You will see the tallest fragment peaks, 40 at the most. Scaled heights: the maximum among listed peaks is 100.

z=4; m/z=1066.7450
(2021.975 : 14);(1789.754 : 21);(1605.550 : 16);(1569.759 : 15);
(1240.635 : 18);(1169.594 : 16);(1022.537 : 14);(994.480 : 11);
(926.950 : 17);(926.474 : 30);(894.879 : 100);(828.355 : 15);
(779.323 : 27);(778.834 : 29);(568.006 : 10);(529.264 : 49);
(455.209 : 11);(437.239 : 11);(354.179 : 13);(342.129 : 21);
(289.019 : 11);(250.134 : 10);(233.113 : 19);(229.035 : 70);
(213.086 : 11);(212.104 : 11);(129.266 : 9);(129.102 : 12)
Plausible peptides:
* KLGLGIDEDEVAAEEPNAAVPDEIPPLEGDEDASRMEEVD (confidence 0.60)
Observed mass: 4262.951 Da
Labelled peaks: 233.11 [y2], 894.88 [y16++], 1169.59 [b11], 1240.64 [b12], 1569.76 [b15], 2021.98 [b20], 342.13 [PDE internal], 437.24 [EIPP internal], 455.21 [PDEI internal]

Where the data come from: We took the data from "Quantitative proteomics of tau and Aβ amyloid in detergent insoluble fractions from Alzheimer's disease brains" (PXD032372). Origin (species): Homo sapiens. Conditions of this sample: material: frontal cortex; clinical group: Alzheimer's disease. Enzymatic digestion was performed using Lys-N. Instrument: Orbitrap Eclipse, HCD.